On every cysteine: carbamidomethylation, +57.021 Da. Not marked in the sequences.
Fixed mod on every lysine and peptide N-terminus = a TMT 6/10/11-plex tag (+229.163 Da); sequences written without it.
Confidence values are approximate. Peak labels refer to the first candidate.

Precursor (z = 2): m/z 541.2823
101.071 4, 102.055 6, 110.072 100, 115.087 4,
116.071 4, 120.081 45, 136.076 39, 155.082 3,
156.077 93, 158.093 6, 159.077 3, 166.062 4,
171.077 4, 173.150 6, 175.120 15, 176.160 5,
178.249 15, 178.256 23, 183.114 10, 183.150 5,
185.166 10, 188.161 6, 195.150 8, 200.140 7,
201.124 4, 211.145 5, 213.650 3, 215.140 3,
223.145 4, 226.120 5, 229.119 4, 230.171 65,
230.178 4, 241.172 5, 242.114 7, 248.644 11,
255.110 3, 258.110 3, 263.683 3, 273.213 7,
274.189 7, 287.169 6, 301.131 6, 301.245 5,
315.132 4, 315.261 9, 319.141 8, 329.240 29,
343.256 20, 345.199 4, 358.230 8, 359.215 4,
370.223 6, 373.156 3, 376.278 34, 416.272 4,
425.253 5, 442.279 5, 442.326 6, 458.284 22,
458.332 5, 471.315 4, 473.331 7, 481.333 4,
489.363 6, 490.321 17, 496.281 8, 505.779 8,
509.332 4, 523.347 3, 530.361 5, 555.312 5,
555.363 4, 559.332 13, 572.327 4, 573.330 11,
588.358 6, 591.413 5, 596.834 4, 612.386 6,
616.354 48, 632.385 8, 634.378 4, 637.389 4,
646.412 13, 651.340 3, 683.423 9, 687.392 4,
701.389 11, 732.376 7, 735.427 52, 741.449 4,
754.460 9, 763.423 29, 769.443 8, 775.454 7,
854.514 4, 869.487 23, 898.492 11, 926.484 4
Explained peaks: 156.077 [y1]; 319.141 [y2]; 343.256 [b1]; 458.284 [b2]; 559.332 [b3]; 616.354 [b4]; 763.423 [b5]; 926.484 [b6]; 301.131 [y2-H2O]; 315.261 [a1]; 588.358 [a4]; 735.427 [a5]; 898.492 [a6]; 110.072 [imm H]; 120.081 [imm F]; 136.076 [imm Y]; 230.171 [cleaved tag]
Candidate: LDTGFYH - 0.95
Precursor error: +5.3 ppm
Matched intensity: 50%
Bonds covered: 6 of 6
Protein match: Diguanylate cyclase (Dhaf_3467, B8FQ24)
Position in protein: 53-59
Species: Desulfitobacterium hafniense
Measured neutral mass: 1080.550 Da
Order not fixed by the main ion series: none

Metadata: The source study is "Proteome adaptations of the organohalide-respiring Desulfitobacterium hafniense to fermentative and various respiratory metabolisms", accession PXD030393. Organism of origin: Desulfitobacterium hafniense DCB-2. Conditions of this sample: strain: DCB-2; material: cells; extract: OFF-Gel peptide fraction; fraction: 05. Cleavage enzyme: trypsin. Measured on Orbitrap Fusion Lumos (HCD).